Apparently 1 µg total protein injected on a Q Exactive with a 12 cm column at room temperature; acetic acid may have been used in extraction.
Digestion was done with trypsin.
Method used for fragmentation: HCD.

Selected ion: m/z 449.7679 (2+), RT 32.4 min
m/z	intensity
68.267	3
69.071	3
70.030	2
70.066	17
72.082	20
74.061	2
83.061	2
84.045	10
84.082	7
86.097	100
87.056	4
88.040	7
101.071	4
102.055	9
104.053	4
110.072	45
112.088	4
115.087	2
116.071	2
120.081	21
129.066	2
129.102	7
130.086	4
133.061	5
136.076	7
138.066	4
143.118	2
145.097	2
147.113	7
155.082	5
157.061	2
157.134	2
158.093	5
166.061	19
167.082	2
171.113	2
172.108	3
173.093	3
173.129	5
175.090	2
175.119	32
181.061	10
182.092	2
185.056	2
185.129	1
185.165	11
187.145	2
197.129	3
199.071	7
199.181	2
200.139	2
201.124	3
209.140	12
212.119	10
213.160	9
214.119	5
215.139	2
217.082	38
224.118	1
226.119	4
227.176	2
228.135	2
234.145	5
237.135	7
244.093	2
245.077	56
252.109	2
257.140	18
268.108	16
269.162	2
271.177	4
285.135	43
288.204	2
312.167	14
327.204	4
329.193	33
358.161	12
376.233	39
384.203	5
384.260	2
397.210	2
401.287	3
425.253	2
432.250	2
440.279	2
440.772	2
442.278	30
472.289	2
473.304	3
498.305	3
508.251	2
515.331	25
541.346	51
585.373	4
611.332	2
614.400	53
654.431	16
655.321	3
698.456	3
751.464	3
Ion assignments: 175.12 [y1 +R]; 288.20 [y2 +L]; 401.29 [y3 +L]; 515.33 [y4 +N]; 614.40 [y5 +V]; 751.46 [y6 +H]; 376.23 [y6++]; 285.14 [b2 +FH]; 384.20 [b3 +V]; 611.33 [b5 +NL]; 158.09 [y1-NH3]; 271.18 [y2-NH3]; 384.26 [y3-NH3]; 498.31 [y4-NH3]; 257.14 [a2]; 199.18 [int(LL-CO)]; 200.14 [int(NL-CO)]; 209.14 [int(HV-CO)]; 214.12 [int(VN)]; 227.18 [int(LL)]; 228.14 [int(NL)]; 237.14 [int(HV)]; 327.20 [int(VNL)]; 72.08 [Imm-V]; 86.10 [Imm-L/I]; 87.06 [Imm-N]; 110.07 [Imm-H]; 112.09 [Imm-R-NH3]; 120.08 [Imm-F]
Candidate peptides:
1. FHVNLLR: high, 99%
Modifications: none; Elemental formula: C42H67N13O9; Calculated mass: 897.5185 Da; Precursor mass error: +3.1 ppm; Intensity explained: 47%; Backbone bonds with an ion: 6 of 6; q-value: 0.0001; Order not fixed by the main ion series: none